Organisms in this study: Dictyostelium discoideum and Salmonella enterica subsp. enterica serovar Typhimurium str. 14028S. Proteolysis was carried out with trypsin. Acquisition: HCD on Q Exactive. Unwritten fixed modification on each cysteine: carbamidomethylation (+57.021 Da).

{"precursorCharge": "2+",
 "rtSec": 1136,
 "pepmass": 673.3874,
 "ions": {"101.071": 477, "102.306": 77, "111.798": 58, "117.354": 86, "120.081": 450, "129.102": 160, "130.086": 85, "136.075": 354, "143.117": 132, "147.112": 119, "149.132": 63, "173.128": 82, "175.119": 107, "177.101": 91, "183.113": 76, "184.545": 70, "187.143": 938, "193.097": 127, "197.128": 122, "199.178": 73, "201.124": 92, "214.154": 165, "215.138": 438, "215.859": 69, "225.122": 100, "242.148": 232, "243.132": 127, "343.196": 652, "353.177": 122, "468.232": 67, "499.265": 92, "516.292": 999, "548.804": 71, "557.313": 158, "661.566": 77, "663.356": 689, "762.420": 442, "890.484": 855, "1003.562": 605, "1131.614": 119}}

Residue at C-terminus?
Arginine, written R.

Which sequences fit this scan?
TIQIQVFPPFR, almost certain

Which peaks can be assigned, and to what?
101.071: imm. Q
120.081: imm. F
175.119: y1
187.143: a2
197.128: b2-18
214.154: internal-IQ-28
215.138: b2
242.148: internal-IQ
343.196: b3
499.265: y4-17
516.292: y4
663.356: y5
762.420: y6
890.484: y7
1003.562: y8
1131.614: y9

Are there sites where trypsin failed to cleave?
The peptide contains none.

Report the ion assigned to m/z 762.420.
m/z 762.420 is due to y6, that is, the last 6 residues (VFPPFR), charge 1+.

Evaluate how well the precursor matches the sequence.
Computed m/z 673.3850, giving +3.6 ppm error.